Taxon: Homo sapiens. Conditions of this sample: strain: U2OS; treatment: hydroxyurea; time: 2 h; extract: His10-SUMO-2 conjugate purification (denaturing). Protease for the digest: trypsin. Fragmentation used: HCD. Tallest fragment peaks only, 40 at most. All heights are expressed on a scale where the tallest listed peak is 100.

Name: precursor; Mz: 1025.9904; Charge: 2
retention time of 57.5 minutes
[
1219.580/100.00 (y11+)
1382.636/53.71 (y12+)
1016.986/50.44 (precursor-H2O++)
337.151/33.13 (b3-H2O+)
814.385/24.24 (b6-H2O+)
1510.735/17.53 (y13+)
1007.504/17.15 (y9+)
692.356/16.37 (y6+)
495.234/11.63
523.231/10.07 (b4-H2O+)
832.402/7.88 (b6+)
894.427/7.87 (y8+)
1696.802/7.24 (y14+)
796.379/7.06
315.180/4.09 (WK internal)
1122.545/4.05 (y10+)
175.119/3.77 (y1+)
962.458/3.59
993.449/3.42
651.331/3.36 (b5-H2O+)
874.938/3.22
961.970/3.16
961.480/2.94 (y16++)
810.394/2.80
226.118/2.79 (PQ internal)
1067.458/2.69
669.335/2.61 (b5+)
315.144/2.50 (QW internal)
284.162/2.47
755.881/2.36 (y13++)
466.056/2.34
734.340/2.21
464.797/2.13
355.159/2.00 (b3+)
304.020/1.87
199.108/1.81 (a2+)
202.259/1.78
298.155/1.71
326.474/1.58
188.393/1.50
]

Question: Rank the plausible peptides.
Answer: EPQWKYPDISDSISTER
How sure: 99%

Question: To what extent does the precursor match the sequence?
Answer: Against the calculated m/z of 1025.9895, the error is +0.9 ppm.